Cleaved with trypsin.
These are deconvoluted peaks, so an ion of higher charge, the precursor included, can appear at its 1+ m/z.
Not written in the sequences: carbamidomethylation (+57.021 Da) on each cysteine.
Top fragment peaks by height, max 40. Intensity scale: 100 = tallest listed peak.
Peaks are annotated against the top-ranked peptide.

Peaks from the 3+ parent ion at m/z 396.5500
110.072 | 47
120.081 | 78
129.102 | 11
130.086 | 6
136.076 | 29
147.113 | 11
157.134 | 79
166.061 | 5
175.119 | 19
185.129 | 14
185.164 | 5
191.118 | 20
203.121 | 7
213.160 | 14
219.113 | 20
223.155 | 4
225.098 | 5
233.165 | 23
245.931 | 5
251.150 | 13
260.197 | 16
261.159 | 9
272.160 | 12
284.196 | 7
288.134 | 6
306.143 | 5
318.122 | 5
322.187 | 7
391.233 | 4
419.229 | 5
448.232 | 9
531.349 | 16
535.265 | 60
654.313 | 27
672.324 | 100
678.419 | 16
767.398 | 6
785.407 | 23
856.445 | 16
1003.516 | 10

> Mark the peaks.
m/z 672.324: y5
m/z 157.134: a2
m/z 120.081: immonium F
m/z 535.265: y4
m/z 110.072: immonium H
m/z 654.313: y5-H2O
m/z 233.165: internal LF-CO
m/z 785.407: y6
m/z 219.113: internal FA
m/z 191.118: internal FA-CO
m/z 175.119: y1
m/z 856.445: y7
m/z 185.129: b2
m/z 251.150: internal LH
m/z 1003.516: y8
m/z 261.159: internal LF
m/z 448.232: y3
m/z 322.187: internal ALH
m/z 767.398: y6-H2O
m/z 225.098: internal HS
m/z 318.122: y2-NH3
m/z 223.155: internal LH-CO

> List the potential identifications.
{"ALFALHSLCR": "99%"}

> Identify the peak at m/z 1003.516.
For m/z 1003.516, the assignment is y8: the last 8 residues (FALHSLCR), charge 1+.

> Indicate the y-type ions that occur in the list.
y1, y3, y4, y5, y6, y7 and y8.

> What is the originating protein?
SFRICE_029007 (SFRICE_029007, A0A2H1X5T0, Spodoptera frugiperda), residues 365 to 374; it is shared, with other genes numbering 1.